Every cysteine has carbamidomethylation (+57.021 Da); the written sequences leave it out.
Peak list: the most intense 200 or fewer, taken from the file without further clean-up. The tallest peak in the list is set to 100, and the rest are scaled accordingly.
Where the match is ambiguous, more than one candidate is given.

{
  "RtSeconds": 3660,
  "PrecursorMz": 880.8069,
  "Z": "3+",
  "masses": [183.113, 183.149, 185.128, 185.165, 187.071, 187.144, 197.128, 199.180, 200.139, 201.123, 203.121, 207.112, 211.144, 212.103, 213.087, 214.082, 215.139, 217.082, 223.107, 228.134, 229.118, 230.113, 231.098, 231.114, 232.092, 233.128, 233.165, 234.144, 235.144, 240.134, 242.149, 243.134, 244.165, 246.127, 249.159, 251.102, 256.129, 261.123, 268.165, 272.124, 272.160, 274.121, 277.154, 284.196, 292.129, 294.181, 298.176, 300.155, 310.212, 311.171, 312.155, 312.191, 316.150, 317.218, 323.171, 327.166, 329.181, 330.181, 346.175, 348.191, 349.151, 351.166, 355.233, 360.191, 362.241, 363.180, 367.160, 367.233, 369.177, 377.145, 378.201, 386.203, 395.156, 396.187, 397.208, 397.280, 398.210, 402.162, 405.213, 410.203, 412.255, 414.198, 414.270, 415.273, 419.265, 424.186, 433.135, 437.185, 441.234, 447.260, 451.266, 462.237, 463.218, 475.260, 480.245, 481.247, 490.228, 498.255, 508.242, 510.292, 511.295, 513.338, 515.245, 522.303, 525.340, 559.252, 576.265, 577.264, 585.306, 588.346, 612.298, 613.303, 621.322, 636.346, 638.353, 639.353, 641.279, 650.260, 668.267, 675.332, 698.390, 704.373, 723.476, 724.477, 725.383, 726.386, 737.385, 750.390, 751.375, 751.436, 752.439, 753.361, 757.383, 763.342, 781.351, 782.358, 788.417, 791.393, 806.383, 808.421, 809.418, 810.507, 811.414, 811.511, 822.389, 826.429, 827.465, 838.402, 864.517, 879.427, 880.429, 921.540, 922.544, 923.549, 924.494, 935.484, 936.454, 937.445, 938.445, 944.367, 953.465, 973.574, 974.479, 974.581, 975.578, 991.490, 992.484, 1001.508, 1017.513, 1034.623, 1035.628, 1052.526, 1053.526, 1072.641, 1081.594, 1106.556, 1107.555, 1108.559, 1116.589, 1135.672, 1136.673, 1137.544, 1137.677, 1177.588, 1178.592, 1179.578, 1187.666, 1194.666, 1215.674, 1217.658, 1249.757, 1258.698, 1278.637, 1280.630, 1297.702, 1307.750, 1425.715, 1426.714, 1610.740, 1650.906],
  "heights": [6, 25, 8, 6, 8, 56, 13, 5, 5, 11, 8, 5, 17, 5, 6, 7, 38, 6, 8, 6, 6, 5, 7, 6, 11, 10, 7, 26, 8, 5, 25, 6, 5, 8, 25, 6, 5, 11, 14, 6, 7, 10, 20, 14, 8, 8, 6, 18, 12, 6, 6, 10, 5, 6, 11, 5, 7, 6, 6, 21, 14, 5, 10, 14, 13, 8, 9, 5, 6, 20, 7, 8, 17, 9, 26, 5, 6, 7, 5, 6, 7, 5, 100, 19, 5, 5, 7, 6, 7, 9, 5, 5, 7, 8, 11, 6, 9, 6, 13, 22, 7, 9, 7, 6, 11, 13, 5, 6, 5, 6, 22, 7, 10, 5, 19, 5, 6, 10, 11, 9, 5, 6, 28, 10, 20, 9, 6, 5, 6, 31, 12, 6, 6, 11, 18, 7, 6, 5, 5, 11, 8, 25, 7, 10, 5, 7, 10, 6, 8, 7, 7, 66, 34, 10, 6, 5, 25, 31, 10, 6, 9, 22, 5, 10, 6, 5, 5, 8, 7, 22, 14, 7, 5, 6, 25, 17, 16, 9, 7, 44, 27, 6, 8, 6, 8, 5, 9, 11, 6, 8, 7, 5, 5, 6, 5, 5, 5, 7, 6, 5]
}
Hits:
1) SGSYICLPITEGNITLGILQLYSK | 0.99
PTMs: only the fixed ones; Elemental formula: C119H194N28O37S; Calculated mass: 2639.3880 Da; Matched intensity: 33%; Cleavages seen: 15 of 23; Protein match: Diguanylate cyclase with GAF sensor (Cthe_2189, A3DHG2); Residues: 186-209; Taxon: Acetivibrio thermocellus
Explained peaks:
214.082  b3-H2O
232.092  b3
234.144  y2
272.160  internal-TLG
284.196  internal-LGI
294.181  internal-PIT-H2O
311.171  internal-NIT-H2O
312.191  internal-PIT
329.181  internal-NIT
355.233  internal-ILQ
367.160  a4
377.145  b4-H2O
386.203  internal-GNIT
395.156  b4
397.208  y3
397.280  internal-LGIL
398.210  y3 isotope
402.162  internal-TEGN
405.213  internal-QLY
412.255  internal-GILQ
414.198  internal-EGNI
437.185  internal-YIC
441.234  internal-PITE
480.245  a5
481.247  a5 isotope
490.228  b5-H2O
498.255  internal-PITEG
508.242  b5
510.292  y4
511.295  y4 isotope
612.298  internal-PITEGN
613.303  internal-PITEGN isotope
621.322  y5-NH3
638.353  y5
639.353  y5 isotope
650.260  b6-H2O
668.267  b6
751.436  y6
752.439  y6 isotope
753.361  a7
763.342  b7-H2O
781.351  b7
782.358  b7 isotope
864.517  y7
921.540  y8
922.544  y8 isotope
923.549  y8 2nd isotope
991.490  b9
992.484  b9 isotope
1034.623  y9
1035.628  y9 isotope
1135.672  y10
1136.673  y10 isotope
1137.677  y10 2nd isotope

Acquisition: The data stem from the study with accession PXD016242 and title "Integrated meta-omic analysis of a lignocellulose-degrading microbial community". Experimental condition: organism: SEM1b microbial consortium (Ruminiclostridium thermocellum, Coprothermobacter proteolyticus, Methanothermobacter thermautotrophicus and others); material: cells from culture; medium: spruce cellulose medium; time: 18 h. The digest was prepared with trypsin. Spectra were acquired by HCD fragmentation; the instrument was Q Exactive.